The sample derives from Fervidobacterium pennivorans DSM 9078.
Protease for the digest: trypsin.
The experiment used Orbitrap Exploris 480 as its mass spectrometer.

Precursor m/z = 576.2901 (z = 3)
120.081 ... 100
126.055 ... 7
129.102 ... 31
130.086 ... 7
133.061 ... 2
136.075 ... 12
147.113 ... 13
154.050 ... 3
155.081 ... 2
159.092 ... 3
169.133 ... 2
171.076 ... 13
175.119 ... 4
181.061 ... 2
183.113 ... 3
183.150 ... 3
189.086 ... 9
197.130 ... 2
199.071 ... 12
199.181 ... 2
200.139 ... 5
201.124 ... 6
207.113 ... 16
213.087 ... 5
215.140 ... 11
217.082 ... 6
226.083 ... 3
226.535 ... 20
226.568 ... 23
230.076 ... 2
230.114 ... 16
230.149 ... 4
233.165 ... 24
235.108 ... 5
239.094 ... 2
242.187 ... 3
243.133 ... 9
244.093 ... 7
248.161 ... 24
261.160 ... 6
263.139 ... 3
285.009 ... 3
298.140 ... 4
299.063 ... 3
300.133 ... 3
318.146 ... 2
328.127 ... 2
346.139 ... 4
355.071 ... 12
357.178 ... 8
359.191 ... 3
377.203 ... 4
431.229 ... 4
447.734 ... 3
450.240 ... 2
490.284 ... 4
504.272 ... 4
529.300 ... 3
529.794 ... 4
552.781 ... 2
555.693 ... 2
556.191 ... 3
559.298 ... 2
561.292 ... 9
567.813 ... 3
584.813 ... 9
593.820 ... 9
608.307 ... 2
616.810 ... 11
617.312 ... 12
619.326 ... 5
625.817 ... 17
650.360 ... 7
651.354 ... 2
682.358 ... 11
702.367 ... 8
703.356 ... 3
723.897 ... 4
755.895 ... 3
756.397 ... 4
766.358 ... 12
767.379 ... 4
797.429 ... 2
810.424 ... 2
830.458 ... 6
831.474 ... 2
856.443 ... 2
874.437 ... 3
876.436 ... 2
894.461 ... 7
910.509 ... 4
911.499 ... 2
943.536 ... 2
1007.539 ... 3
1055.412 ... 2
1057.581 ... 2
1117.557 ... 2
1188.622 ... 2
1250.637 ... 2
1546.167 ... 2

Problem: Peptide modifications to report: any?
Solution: Yes. Modification list: oxidation on M9.

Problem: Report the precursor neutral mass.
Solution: 1725.848 Da, obtained as 3 × (m/z − 1.00728).

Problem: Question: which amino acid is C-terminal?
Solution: Lysine (K)

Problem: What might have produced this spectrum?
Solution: ESFIENLKM(ox)ELETK
How sure: very high, 99%

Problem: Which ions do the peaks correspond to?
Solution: 120.081 = F immonium; 129.102 = y1-H2O; 130.086 = y1-NH3; 147.113 = y1; 189.086 = a2; 199.071 = b2-H2O; 207.113 = int SF-CO; 215.140 = int IE-CO; 217.082 = b2; 226.083 = int EN-H2O; 230.149 = y2-H2O; 233.165 = int FI-CO; 235.108 = int SF; 242.187 = int LK; 243.133 = int IE; 244.093 = int EN; 248.161 = y2; 261.160 = int FI; 346.139 = b3-H2O; 357.178 = int IEN; 359.191 = y3-H2O; 377.203 = y3; 447.734 = y7^2; 490.284 = y4; 504.272 = y8^2; 529.300 = y9-CH4SO^2; 552.781 = y9-NH3^2; 561.292 = y9^2; 593.820 = y10-CH4SO^2; 616.810 = y10-H2O^2; 617.312 = y10-NH3^2; 619.326 = y5; 625.817 = y10^2; 650.360 = y11-CH4SO^2; 682.358 = y11^2; 702.367 = y6-CH4SO; 723.897 = y12-CH4SO^2; 755.895 = y12^2; 756.397 = y12^2 iso1; 766.358 = y6; 830.458 = y7-CH4SO; 876.436 = y7-H2O; 894.461 = y7; 1007.539 = y8; 1057.581 = y9-CH4SO; 1250.637 = y10

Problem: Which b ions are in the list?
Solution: b2.

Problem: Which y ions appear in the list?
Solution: y1, y2, y3, y4, y5, y6, y7, y8, y9, y10, y11 and y12.

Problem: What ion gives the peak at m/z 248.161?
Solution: The signal at m/z 248.161 corresponds to y2, namely the last 2 residues (TK), charge 1+.

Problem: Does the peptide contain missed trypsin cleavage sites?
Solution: Yes, 1; the enzyme did not cut after K8.